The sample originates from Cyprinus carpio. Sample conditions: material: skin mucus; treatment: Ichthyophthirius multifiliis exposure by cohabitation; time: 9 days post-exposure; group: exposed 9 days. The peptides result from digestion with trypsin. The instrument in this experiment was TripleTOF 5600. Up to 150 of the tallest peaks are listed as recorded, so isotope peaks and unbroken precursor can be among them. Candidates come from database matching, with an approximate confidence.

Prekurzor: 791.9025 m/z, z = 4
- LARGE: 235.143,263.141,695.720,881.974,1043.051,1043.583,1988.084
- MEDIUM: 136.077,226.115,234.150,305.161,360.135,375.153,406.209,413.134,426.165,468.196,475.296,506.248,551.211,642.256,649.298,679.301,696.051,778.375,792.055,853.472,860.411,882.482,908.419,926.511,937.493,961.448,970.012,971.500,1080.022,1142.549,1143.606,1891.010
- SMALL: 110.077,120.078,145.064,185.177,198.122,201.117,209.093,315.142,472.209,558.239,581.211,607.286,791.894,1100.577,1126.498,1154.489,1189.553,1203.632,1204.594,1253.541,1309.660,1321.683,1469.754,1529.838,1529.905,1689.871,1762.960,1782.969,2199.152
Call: VYLESGETSNPPQPTVRPLKTEVC[+57.0215]TFSK
Certainty: 90%
Calculated mass: 3163.5860 Da
Precursor error: -1.6 ppm
Intensity explained: 51%
Bond coverage: 10 of 27
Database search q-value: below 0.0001
Measured neutral mass: 3163.581 Da
Order not shown by the fragments: V1-Y2, L3-E7, P14-R17, P18-F26, S27-K28
Fragment assignments:
234.150,y2
1309.660,y11
1762.960,y15
881.974,y15++
1891.010,y16
1988.084,y17
1043.051,y18++
695.720,y18+++
2199.152,y19
1143.606,y20++
263.141,b2
778.375,b7
937.493,y16-NH3++
1321.683,y24-H2O++
1203.632,b22-H2O++
235.143,a2
375.153,internal SGET
120.078,F immonium
136.077,Y immonium
696.051,y18+++ iso1
882.482,y15++ iso1